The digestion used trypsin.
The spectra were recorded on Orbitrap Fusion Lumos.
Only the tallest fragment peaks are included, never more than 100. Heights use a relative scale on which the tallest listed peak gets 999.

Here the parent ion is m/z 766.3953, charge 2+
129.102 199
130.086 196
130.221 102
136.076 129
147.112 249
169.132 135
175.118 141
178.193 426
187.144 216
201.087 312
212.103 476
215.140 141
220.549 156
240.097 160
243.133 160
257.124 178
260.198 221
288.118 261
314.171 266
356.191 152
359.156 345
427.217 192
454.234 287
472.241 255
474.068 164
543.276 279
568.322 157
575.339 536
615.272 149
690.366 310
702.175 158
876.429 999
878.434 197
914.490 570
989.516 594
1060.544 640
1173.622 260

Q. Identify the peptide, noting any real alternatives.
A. ASAELALGEN(deam)SEVLK, 99%

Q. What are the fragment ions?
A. 147.112: y1+ | 260.198: y2+ | 575.339: y5+ | 690.366: y6+ | 876.429: y8+ | 989.516: y9+ | 1060.544: y10+ | 1173.622: y11+ | 359.156: b4+ | 472.241: b5+ | 543.276: b6+ | 129.102: y1-H2O+ | 130.086: y1-NH3+ | 212.103: b3-H2O+ | 454.234: b5-H2O+ | 201.087: int. AE | 215.140: int. EL-CO | 243.133: int. EL | 288.118: int. SAE | 314.171: int. AEL

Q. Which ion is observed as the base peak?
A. The signal at m/z 876.429 is annotated y8+: the last 8 residues (GENSEVLK), charge 1+.

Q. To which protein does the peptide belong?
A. Aspartate aminotransferase, mitochondrial (GOT2, P00505), residues 108 to 122.

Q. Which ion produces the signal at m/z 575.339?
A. The ion y5+ accounts for m/z 575.339: the last 5 residues (SEVLK), charge 1+.